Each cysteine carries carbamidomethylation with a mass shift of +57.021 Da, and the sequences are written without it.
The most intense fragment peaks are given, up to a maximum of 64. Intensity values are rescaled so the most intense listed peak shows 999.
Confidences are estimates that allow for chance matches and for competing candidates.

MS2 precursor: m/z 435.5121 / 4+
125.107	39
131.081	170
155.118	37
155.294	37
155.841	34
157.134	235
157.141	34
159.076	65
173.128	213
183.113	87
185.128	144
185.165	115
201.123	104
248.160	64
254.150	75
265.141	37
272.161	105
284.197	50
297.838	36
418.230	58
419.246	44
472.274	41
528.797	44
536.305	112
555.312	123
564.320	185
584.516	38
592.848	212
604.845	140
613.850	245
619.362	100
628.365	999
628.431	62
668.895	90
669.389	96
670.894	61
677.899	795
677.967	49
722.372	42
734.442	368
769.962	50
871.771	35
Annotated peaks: 472.274 [y9^2] | 536.305 [y10^2 +Q] | 592.848 [y11^2 +L] | 628.365 [y12^2 +A] | 419.246 [y12^3] | 677.899 [y13^2 +V] | 734.442 [y14^2 +L] | 769.962 [y15^2 +A] | 201.123 [b2 +LS] | 272.161 [b3 +A] | 619.362 [y12-H2O^2] | 668.895 [y13-H2O^2] | 669.389 [y13-NH3^2] | 183.113 [b2-H2O] | 254.150 [b3-H2O] | 173.128 [a2] | 131.081 [int SA-CO] | 157.134 [int AL-CO] | 159.076 [int SA] | 185.128 [int AL] | 284.197 [int ALV]
Sequence: LSALVALQRGVVGRGDK
How sure: probable, 90%
Elemental formula: C75H135N25O22 | Calculated mass: 1738.0214 Da | Explained intensity: 73% | Protein: Chromosome-associated kinesin KIF4 isoform X1 (LOC113498753, A0A7E5W251) | Taxon: Trichoplusia ni | Measured neutral mass: 1738.019 Da | Residues the ladder does not order: L1-S2, R9-K17

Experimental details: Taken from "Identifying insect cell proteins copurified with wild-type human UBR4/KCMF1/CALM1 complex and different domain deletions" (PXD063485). This one is from Trichoplusia ni. The proteins had been digested by trypsin. The peptide ions were fragmented by HCD; the mass spectrometer was Orbitrap Exploris 480.